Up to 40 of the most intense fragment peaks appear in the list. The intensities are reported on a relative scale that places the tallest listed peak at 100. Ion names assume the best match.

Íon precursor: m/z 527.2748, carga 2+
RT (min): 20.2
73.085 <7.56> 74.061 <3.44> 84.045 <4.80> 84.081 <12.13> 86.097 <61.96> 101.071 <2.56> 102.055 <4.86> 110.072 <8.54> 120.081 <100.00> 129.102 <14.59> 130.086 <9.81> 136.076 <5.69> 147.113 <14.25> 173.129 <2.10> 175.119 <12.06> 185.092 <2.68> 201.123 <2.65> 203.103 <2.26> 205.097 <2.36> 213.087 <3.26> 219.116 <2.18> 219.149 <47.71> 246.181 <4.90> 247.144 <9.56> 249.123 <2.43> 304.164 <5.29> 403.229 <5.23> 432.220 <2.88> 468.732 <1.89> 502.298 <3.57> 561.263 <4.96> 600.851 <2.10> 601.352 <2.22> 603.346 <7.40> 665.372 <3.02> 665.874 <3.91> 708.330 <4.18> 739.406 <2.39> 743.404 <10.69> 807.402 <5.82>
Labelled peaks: {"imm. F": 120.081, "a2": 219.149, "y1": 175.119, "y7-CH4SO": 743.404, "b2": 247.144, "y5": 603.346, "y7": 807.402, "b3": 304.164, "y3": 403.229, "imm. E": 102.055, "imm. E-H2O": 84.045, "y4": 502.298, "imm. T": 74.061, "internal-TV": 201.123, "internal-FG": 205.097, "internal-TV-CO": 173.129, "y8-H2O++": 468.732}
Peptide matches:
1) VFGM[+15.9949]TVVER (prob. 99%)
Mods: oxidation on M4
Chemical formula: C46H76N12O14S
Theoretical neutral mass: 1052.5325 Da
Bond coverage: 6 of 8
From protein: oligopeptidase A (prlC, B6EP81)
Order not fixed by the main ion series: V1-F2, V7-E8

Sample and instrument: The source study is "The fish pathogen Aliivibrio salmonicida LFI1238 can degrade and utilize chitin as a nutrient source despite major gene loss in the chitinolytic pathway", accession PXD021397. The sample was obtained from Aliivibrio salmonicida LFI1238. Recorded for this sample: strain: LFI1238; medium: minimal medium with 1% beta-chitin as sole carbon source; time: mid-exponential phase. Digest: trypsin. Fragmentation: HCD; instrument: Q Exactive.